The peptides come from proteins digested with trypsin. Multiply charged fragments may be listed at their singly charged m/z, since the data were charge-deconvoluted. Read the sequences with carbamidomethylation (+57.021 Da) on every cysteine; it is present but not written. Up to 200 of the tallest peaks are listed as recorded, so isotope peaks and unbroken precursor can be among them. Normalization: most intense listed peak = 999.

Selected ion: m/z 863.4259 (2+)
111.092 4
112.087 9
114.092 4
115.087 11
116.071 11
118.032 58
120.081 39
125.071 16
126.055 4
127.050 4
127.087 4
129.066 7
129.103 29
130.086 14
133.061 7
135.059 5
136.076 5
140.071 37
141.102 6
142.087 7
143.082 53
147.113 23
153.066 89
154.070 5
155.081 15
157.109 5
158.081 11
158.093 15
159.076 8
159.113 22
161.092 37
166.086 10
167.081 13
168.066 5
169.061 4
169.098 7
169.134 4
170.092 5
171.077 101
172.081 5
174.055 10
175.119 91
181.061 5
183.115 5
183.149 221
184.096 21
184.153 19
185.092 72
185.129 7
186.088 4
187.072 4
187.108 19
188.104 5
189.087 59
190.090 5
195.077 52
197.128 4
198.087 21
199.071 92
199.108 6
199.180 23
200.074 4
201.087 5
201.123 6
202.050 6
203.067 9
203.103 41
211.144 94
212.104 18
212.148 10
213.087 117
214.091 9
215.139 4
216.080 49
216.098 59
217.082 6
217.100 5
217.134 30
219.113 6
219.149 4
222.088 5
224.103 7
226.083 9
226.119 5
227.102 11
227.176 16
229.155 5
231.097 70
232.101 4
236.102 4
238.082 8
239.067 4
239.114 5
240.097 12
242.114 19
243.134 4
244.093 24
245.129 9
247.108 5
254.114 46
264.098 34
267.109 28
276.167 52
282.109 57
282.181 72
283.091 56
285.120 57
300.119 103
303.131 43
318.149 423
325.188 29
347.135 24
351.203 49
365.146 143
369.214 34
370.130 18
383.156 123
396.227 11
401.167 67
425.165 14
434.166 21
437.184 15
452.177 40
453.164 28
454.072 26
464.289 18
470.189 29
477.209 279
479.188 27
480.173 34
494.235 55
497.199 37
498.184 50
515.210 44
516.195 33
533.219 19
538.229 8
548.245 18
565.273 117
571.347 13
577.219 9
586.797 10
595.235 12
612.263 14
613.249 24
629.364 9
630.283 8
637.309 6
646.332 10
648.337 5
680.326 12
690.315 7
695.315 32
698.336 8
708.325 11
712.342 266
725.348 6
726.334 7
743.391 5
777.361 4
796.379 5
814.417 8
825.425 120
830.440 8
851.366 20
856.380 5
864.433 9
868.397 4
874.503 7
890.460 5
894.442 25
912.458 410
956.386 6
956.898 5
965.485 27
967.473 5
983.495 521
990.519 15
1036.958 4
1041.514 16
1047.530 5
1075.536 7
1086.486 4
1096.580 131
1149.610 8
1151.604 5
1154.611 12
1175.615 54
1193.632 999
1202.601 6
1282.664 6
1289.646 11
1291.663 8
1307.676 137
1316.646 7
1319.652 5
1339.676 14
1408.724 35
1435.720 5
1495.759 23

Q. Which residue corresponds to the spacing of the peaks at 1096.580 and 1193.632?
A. With a residue mass of 97.053, proline (P) matches the gap of 97.052.

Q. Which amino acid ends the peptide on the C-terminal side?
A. It is arginine (R).

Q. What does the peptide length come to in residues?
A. 15 residues long.

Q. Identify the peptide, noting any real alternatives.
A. ETSTNPIASIFAW(+31.99)TR, probability 90%

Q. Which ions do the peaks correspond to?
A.
112.087 immonium R-NH3
120.081 immonium F
157.109 y(1)-H2O
158.093 y(1)-NH3
159.076 int(AS)
161.092 int(TS-CO)
171.077 int(TS-H2O)
172.081 int(TS-H2O) iso1
175.119 y(1)
183.115 int(SI-H2O)
183.149 int(PI-CO)
184.153 int(PI-CO) iso1
185.129 int(IA)
188.104 int(TN-CO)
189.087 int(TS)
190.090 int(TS) iso1
198.087 int(TN-H2O)
201.123 int(SI)
203.103 a(2)
211.144 int(PI)
212.104 int(NP)
212.148 int(PI) iso1
213.087 b(2)-H2O
214.091 b(2)-H2O iso1
216.098 int(TN)
217.100 int(TN) iso1
219.113 int(FA)
231.097 b(2)
232.101 b(2) iso1
276.167 y(2)
282.181 int(PIA)
285.120 int(STN-H2O)
300.119 b(3)-H2O
303.131 int(STN)
325.188 int(NPI)
369.214 int(PIAS)
396.227 int(NPIA)
401.167 b(4)-H2O
437.184 int(FAW(+31.99))
477.209 y(3)-NH3
494.235 y(3)
515.210 b(5)-H2O
516.195 b(5)-NH3
533.219 b(5)
538.229 int(FAW(+31.99)T)
548.245 y(4)-NH3
565.273 y(4)
612.263 b(6)-H2O
613.249 b(6)-NH3
629.364 int(PIASIF)
695.315 y(5)-NH3
712.342 y(5)
725.348 b(7)-H2O
726.334 b(7)-NH3
796.379 b(8)-H2O
825.425 y(6)
894.442 y(7)-H2O
912.458 y(7)
965.485 y(8)-H2O
983.495 y(8)
1096.580 y(9)
1175.615 y(10)-H2O
1193.632 y(10)
1307.676 y(11)
1408.724 y(12)
1495.759 y(13)

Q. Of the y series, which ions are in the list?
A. y1, y2, y3, y4, y5, y6, y7, y8, y9, y10, y11, y12 and y13.

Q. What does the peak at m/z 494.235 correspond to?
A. m/z: 494.235 | Ion: y(3) | Description: the last 3 residues (WTR), charge 1+